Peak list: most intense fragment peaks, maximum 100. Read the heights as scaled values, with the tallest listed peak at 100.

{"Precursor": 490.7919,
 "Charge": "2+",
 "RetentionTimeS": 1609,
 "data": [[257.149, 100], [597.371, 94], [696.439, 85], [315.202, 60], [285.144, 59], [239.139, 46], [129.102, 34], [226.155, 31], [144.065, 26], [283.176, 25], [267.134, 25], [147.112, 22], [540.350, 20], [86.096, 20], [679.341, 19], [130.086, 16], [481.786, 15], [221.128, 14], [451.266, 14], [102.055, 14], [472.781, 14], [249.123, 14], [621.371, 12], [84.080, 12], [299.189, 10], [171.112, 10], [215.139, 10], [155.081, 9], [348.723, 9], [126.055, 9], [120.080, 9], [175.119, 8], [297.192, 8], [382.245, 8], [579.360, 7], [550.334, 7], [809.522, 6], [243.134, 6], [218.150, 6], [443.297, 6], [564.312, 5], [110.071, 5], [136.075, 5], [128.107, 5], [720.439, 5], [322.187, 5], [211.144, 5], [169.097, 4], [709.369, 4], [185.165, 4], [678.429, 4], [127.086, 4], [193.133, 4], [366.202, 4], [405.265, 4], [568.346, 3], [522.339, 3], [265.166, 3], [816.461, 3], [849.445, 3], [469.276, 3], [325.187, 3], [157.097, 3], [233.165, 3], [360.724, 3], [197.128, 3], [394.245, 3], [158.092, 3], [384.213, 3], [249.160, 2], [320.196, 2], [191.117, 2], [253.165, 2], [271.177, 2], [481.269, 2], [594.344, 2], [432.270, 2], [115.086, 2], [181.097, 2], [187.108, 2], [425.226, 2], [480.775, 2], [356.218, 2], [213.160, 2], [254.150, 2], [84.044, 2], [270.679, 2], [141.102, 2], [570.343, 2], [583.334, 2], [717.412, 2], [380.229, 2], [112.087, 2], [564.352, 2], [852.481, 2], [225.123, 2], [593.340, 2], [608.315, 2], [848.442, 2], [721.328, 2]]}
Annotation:
ion	m/z
y1	147.11
y2	218.15
y3	315.20
y4	443.30
y5	540.35
y5++	270.68
y6	597.37
y6++	299.19
y7	696.44
y7++	348.72
y8	809.52
y8++	405.27
b2	285.14
b3	384.21
y1-H2O	129.10
y1-NH3	130.09
y3-H2O	297.19
b2-H2O	267.13
b3-H2O	366.20
b8-H2O	816.46
a1	144.07
a2	257.15
a3	356.22
precursor-H2O++	481.79
int(GP-CO)	127.09
int(PA-CO)	141.10
int(GP)	155.08
int(VG)	157.10
int(PA)	169.10
int(LV-CO)	185.17
int(LV)	213.16
int(PK)	226.16
int(VGP)	254.15
int(GPK)	283.18
int(GPKP)	380.23
int(VGPK)	382.25
int(PKPA)	394.25
imm(E-H2O)	84.04
imm(K-NH3)	84.08
imm(L/I)	86.10
imm(E)	102.06
ID: (ac)-ELVGPKPAK
Probability: 85%
Next best: -
Monoisotopic mass: 979.5702 Da
Cleavages seen: 8 of 8
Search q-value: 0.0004
Residues whose order the peaks leave open: none

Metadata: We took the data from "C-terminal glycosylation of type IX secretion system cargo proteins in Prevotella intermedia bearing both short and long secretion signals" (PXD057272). The sample derives from Prevotella intermedia ATCC 25611 = DSM 20706. The sample: strain: ATCC 25611; medium: brain-heart infusion and tryptic soy broth with hemin, vitamin K and cysteine; time: 24 h growth. The peptides come from proteins digested with trypsin. Instrument: Orbitrap Fusion Lumos.